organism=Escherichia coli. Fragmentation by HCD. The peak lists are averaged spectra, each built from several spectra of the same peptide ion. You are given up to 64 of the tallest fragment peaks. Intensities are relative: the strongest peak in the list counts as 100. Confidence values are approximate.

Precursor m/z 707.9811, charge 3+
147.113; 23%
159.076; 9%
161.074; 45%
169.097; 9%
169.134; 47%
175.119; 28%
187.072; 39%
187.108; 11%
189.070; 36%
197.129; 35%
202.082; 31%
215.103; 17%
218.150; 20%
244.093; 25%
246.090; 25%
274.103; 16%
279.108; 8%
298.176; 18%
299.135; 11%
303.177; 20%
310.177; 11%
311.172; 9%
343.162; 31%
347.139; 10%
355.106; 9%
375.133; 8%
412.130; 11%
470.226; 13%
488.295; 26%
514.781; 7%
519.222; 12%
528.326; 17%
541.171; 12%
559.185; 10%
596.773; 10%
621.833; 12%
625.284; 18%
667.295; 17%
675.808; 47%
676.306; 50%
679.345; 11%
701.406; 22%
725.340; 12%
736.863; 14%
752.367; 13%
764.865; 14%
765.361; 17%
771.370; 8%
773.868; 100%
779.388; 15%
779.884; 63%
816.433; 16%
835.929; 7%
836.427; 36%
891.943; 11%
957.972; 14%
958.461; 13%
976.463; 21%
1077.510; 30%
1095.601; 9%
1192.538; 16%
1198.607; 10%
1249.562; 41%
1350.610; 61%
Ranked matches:
#1 GMGESNPVTGNTC(cam)DNVK(cm)QR - near certain, 99%
Theoretical neutral mass: 2120.9215 Da
Intensity explained: 46%
From protein: Outer membrane protein A (ompA, P0A910)
Protein positions: 299-317
Residues whose order the peaks leave open: G1-M2, S5-N6, N11-K17
Fragment matches: y(13)(2+) = 773.87, y(11) = 1350.61, y(11)(2+)+i = 676.31, y(11)(2+) = 675.81, a(2) = 161.07, y(10) = 1249.56, b(2) = 189.07, y(1) = 175.12, b(3) = 246.09, y(2) = 303.18, internal PVT = 298.18, y(10)(2+) = 625.28, y(11)-NH3(2+) = 667.30, y(13)-NH3(2+) = 765.36, y(9) = 1192.54, internal GES = 274.10, y(13)-H2O(2+) = 764.87, y(12)(2+) = 725.34, internal SNP = 299.14, y(9)(2+) = 596.77, b(6)-NH3 = 559.19, a(4) = 347.14, internal NPV = 311.17, b(4) = 375.13